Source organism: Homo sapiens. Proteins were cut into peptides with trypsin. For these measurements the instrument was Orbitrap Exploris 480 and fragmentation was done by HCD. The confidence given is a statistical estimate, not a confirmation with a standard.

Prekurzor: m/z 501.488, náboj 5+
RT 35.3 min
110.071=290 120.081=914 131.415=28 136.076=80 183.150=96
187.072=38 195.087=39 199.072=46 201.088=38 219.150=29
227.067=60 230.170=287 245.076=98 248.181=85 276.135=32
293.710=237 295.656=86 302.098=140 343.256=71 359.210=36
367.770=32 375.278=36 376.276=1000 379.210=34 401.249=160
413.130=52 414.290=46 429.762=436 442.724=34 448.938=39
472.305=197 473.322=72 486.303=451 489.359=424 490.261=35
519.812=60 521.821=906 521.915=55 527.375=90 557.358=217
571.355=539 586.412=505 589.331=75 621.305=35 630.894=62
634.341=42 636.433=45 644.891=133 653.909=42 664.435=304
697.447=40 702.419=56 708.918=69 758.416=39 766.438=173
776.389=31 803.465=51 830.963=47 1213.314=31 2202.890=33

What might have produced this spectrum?
  [TMT6plex]-IALHHGLAVFQDEGAEPLK[TMT6plex] (99%)

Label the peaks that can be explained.
immonium H at 110.071, immonium F at 120.081, internal EG at 187.072, internal HG at 195.087, internal AE at 201.088, internal DE-H2O at 227.067, whole tag at 230.170, internal DE at 245.076, internal FQ at 276.135, y3++ at 293.710, internal DEG at 302.098, b1 at 343.256, y1 at 376.276, internal HGLA at 379.210, b5++ at 401.249, b2 at 414.290, b6++ at 429.762, b7++ at 486.303, y2 at 489.359, b8++ at 521.821, b3 at 527.375, b9++ at 571.355, y3 at 586.412, b10++ at 644.891, b4 at 664.435, y4-H2O at 697.447, b11++ at 708.918, b12++ at 766.438

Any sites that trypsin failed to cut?
It has none.

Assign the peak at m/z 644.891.
At m/z 644.891: b10++, corresponding to the first 10 residues (IALHHGLAVF), charge 2+.